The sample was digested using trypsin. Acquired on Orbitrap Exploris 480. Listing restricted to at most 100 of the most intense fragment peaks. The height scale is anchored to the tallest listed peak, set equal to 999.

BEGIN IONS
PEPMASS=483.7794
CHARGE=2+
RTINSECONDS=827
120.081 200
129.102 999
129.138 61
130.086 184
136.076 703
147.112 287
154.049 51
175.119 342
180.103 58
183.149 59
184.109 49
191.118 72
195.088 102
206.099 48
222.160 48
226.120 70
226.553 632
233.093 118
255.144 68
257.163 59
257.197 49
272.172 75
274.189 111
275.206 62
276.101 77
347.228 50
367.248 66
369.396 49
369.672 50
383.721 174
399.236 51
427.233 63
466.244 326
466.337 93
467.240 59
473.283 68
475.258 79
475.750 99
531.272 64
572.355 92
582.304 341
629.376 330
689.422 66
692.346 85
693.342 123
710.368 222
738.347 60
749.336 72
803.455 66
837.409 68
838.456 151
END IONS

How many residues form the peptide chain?
The peptide has 7 residues.

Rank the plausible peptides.
KKQPFYR
Assignment confidence: 98%

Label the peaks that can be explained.
m/z 175.119: y1
m/z 582.304: y4
m/z 710.368: y5
m/z 838.456: y6
m/z 257.197: b2
m/z 629.376: b5
m/z 467.240: y3-H2O
m/z 693.342: y5-NH3
m/z 367.248: b3-H2O
m/z 120.081: imm. F
m/z 136.076: imm. Y

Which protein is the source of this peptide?
Small ribosomal subunit protein bS16 (rpsP, A0ABX5QQ36), residues 12 to 18.

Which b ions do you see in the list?
b2 and b5.

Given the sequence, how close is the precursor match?
The mass error is -0.5 ppm, as the calculated m/z is 483.7796.

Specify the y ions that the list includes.
y1, y4, y5 and y6.